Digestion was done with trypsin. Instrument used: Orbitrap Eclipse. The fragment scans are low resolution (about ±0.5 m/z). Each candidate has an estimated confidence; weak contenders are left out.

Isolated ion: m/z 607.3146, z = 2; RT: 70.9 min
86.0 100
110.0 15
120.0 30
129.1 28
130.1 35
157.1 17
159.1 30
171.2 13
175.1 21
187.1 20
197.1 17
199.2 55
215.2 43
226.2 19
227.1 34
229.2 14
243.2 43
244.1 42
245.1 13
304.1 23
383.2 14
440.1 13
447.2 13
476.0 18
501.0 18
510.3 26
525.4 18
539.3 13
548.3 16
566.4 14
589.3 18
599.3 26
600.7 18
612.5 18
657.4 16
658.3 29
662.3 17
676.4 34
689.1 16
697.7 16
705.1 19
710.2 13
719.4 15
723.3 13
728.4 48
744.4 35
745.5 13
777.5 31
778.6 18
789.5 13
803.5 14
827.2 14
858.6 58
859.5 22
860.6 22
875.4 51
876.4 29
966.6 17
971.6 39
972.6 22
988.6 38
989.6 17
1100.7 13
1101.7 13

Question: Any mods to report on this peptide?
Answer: No, nothing to report.

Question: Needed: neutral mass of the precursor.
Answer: It is 1212.615 Da, since (m/z − 1.00728) × 2 gives that value.

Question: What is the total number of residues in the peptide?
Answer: 10 residues long.

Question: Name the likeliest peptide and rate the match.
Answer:
1. LELNSFSFTR, 0.99

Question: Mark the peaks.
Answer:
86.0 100 unassigned
110.0 15 unassigned
120.0 30 immonium F
129.1 28 unassigned
130.1 35 unassigned
157.1 17 unassigned
159.1 30 unassigned
171.2 13 unassigned
175.1 21 y(1)
187.1 20 unassigned
197.1 17 unassigned
199.2 55 unassigned
215.2 43 a(2)
226.2 19 unassigned
227.1 34 unassigned
229.2 14 unassigned
243.2 43 b(2)
244.1 42 unassigned
245.1 13 unassigned
304.1 23 unassigned
383.2 14 unassigned
440.1 13 unassigned
447.2 13 unassigned
476.0 18 unassigned
501.0 18 unassigned
510.3 26 y(4)
525.4 18 unassigned
539.3 13 b(5)-H2O
548.3 16 unassigned
566.4 14 unassigned
589.3 18 unassigned
599.3 26 unassigned
600.7 18 unassigned
612.5 18 unassigned
657.4 16 y(5)
658.3 29 unassigned
662.3 17 unassigned
676.4 34 unassigned
689.1 16 unassigned
697.7 16 unassigned
705.1 19 unassigned
710.2 13 unassigned
719.4 15 unassigned
723.3 13 unassigned
728.4 48 unassigned
744.4 35 y(6)
745.5 13 y(6) isotope
777.5 31 unassigned
778.6 18 unassigned
789.5 13 unassigned
803.5 14 unassigned
827.2 14 unassigned
858.6 58 y(7)
859.5 22 y(7) isotope
860.6 22 unassigned
875.4 51 unassigned
876.4 29 unassigned
966.6 17 unassigned
971.6 39 y(8)
972.6 22 y(8) isotope
988.6 38 unassigned
989.6 17 unassigned
1100.7 13 y(9)
1101.7 13 unassigned